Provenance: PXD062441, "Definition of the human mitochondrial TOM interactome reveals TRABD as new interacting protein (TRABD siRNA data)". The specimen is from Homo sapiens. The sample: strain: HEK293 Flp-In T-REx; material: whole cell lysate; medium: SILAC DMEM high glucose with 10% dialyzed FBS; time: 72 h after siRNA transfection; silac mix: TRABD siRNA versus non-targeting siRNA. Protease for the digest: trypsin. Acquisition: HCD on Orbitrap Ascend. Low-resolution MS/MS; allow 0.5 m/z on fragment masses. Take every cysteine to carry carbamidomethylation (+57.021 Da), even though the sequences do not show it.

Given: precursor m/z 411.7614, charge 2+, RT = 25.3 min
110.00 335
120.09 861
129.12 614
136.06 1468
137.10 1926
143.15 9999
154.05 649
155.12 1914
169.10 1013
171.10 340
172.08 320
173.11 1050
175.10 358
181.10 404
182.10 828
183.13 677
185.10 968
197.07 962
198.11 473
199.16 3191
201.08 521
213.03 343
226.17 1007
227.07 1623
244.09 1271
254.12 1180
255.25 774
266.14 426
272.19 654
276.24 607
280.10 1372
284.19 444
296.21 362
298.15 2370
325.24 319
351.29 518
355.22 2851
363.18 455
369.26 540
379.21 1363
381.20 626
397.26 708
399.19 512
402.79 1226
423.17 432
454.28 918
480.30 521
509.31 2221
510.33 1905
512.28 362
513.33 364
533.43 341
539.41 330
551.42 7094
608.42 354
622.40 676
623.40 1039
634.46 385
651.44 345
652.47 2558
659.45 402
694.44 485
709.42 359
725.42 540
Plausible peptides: {"ITGPVTVK[+8.0142]": 0.98}
Theoretical neutral mass: 821.5102 Da
Cleavages seen: 6 of 7
Protein match: Noelin-3 (OLFM3, Q96PB7)
Protein positions: 225-232
Species: Homo sapiens
Observed mass: 821.508 Da
Ions assigned:
110.00 335 none
120.09 861 none
129.12 614 none
136.06 1468 none
137.10 1926 y1-H2O
143.15 9999 none
154.05 649 none
155.12 1914 y1
169.10 1013 none
171.10 340 none
172.08 320 none
173.11 1050 none
175.10 358 none
181.10 404 none
182.10 828 none
183.13 677 none
185.10 968 none
197.07 962 b2-H2O
198.11 473 none
199.16 3191 none
201.08 521 none
213.03 343 none
226.17 1007 none
227.07 1623 none
244.09 1271 a3
254.12 1180 b3-H2O or y2
255.25 774 none
266.14 426 none
272.19 654 b3
276.24 607 none
280.10 1372 none
284.19 444 none
296.21 362 none
298.15 2370 none
325.24 319 none
351.29 518 none
355.22 2851 y3
363.18 455 none
369.26 540 b4
379.21 1363 none
381.20 626 none
397.26 708 none
399.19 512 none
402.79 1226 parent-H2O++
423.17 432 none
454.28 918 y4
480.30 521 none
509.31 2221 none
510.33 1905 none
512.28 362 none
513.33 364 none
533.43 341 y5-H2O
539.41 330 none
551.42 7094 y5
608.42 354 y6
622.40 676 none
623.40 1039 none
634.46 385 none
651.44 345 none
652.47 2558 none
659.45 402 none
694.44 485 none
709.42 359 y7
725.42 540 none